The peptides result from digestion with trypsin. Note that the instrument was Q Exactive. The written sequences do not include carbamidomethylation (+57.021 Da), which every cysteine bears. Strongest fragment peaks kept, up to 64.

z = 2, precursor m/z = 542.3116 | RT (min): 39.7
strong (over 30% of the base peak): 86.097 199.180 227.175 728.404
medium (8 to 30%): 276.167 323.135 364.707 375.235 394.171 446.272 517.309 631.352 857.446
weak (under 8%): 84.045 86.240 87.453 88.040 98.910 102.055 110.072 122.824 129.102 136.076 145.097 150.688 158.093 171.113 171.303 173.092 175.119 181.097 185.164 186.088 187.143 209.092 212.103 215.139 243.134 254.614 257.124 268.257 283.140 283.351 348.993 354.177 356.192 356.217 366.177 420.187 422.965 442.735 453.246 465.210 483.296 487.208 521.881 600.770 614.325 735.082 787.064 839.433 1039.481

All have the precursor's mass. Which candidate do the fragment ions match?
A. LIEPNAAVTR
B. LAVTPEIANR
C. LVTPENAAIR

A (LIEPNAAVTR).

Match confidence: near certain, 99%
Marked peaks:
immonium E-H2O: 84.045
immonium L/I: 86.097
immonium E: 102.055
y1-NH3: 158.093
internal AV: 171.113
y1: 175.119
internal NA: 186.088
a2: 199.180
internal PN: 212.103
internal IE-CO: 215.139
b2: 227.175
internal IE: 243.134
internal NAA: 257.124
y2: 276.167
internal PNA: 283.140
internal PNAA: 354.177
y7-NH3 2+: 356.192
b3: 356.217
y7 2+: 364.707
y3: 375.235
y4: 446.272
internal PNAAV: 453.246
y5: 517.309
y6-NH3: 614.325
y6: 631.352
y7: 728.404
y8-H2O: 839.433
y8: 857.446